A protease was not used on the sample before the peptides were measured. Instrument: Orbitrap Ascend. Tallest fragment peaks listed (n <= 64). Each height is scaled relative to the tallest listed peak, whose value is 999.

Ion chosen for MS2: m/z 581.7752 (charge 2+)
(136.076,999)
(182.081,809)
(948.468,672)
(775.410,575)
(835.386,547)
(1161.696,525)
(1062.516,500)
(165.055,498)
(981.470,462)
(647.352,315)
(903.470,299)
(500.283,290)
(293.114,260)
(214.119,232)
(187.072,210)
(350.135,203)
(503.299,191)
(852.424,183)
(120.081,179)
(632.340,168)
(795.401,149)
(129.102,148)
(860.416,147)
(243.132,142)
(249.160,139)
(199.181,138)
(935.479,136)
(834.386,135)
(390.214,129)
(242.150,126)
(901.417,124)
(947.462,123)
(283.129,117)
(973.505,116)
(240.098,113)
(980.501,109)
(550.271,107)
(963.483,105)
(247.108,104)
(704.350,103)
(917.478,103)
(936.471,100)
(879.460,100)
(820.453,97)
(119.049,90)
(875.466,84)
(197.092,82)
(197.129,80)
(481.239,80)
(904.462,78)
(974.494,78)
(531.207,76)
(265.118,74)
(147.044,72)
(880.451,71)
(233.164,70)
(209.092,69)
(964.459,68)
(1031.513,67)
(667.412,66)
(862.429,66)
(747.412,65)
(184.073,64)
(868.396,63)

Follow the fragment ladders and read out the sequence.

The precursor ion (m/z 581.7752, charge 2+) has a neutral mass of 1161.536 Da.

b fragments, read from the N-terminus, starting with one proton (1.007):
b? 390.214: +389.207 = residues not identified by this step
b? 503.299: +113.085 = L/I
b? 632.340: +129.041 = E
b? 795.401: +163.061 = Y
b? 852.424: +57.023 = G
b? 981.470: +129.046 = E
Going from the last b ion to the whole peptide (MH+ minus water): 163.06 = Y

Combined: <gap 389.207>LEYGEY. These steps give only the mass of each gap. Each L may be isoleucine.

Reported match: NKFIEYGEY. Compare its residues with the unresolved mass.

389.207 Da is NKF, whose residues add up to 389.206.
Whole peptide: calculated 1161.534 Da, measured 1161.536.

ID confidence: 99%
Assigned peaks:
imm. F 120.081
imm. Y 136.076
y1 182.081
y2-H2O 293.114
y3-H2O 350.135
b3 390.214
b4 503.299
y4 531.207
b5 632.340
b6 795.401
b7 852.424
b8 981.470